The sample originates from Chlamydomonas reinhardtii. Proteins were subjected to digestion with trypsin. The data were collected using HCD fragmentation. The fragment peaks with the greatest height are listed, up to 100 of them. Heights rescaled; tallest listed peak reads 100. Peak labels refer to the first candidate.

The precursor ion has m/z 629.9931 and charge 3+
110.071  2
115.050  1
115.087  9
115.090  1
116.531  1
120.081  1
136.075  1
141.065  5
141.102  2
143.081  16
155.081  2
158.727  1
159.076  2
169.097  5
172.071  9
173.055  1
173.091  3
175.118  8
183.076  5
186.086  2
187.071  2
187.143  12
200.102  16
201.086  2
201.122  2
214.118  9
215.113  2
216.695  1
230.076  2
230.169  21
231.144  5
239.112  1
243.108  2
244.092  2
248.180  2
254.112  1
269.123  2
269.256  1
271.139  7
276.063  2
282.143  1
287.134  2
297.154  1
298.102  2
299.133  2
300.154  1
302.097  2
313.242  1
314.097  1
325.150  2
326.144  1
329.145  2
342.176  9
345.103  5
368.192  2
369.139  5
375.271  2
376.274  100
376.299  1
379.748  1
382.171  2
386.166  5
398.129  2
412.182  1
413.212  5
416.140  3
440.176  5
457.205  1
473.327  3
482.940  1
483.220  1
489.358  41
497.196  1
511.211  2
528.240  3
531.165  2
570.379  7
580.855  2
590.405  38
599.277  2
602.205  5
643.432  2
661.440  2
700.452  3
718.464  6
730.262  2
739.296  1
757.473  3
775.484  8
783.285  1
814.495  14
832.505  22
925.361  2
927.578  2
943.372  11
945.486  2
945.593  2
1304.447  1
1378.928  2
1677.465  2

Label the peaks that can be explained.
y1 +K[+229.1629] (376.27) | y2 +I (489.36) | y3 +T (590.41) | y4 +A (661.44) | y5 +G (718.46) | y6 +G (775.48) | y7 +G (832.51) | y8 +I (945.59) | b2 +AA (143.08) | b3 +A (214.12) | b4 +Q (342.18) | b5 +A (413.21) | b6 +D (528.24) | b7 +A (599.28) | b11 (943.37) | y4-H2O (643.43) | y5-H2O (700.45) | y6-H2O (757.47) | y7-H2O (814.50) | y8-H2O (927.58) | b4-NH3 (325.15) | b6-NH3 (511.21) | b11-H2O (925.36) | a2 (115.09) | internal GG (115.05) | internal AT-H2O (155.08) | internal AD-CO (159.08) | internal GGG (172.07) | internal DG (173.06) | internal AT (173.09) | internal GGA (186.09) | internal AD (187.07) | internal AQ (200.10) | internal DGG (230.08) | internal GGGA (243.11) | internal ADG (244.09) | internal AAQ (271.14) | internal GGAT (287.13) | internal DAD (302.10) | internal DGGD (345.10) | internal AQAD (386.17) | tag ion (230.17)

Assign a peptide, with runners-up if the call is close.
AAAQADADGGDIGGGATIK[+229.1629]
Confidence in the match: almost certain, 99%